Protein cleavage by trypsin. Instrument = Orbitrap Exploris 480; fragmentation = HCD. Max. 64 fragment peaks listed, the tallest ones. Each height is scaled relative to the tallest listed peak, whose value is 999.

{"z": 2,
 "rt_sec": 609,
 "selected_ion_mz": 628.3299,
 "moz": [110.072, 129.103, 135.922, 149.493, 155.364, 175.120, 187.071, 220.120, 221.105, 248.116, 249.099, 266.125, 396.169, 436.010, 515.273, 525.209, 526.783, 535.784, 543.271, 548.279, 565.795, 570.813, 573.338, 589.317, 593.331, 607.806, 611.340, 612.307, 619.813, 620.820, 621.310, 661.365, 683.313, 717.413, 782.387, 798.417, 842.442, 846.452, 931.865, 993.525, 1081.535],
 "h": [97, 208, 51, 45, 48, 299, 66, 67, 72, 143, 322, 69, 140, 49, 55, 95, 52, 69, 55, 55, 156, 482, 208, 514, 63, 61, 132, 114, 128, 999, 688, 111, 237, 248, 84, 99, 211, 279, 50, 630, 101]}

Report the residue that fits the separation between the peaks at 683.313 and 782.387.
Observed difference: 99.074. Matching residue: valine (V). Residue mass: 99.068.

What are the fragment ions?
{"y1 +R": 175.120, "y5": 573.338, "y8 +GPD": 842.442, "y11 2+ +AAR": 570.813, "b2 +DA": 187.071, "b7": 683.313, "b8 +V": 782.387, "b11 +VAE": 1081.535, "y10-NH3 2+": 526.783, "parent-NH3 2+": 619.813}

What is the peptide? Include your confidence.
DAARGPDVVAER (0.99)

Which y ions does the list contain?
y1, y5, y8 and y11.

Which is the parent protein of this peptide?
Uncharacterized protein (C3Y92_02595, A0A4P6HHE6, Solidesulfovibrio carbinolicus), residues 199 to 210.

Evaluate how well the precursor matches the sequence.
The computed m/z is 628.3231; the error is therefore +10.8 ppm.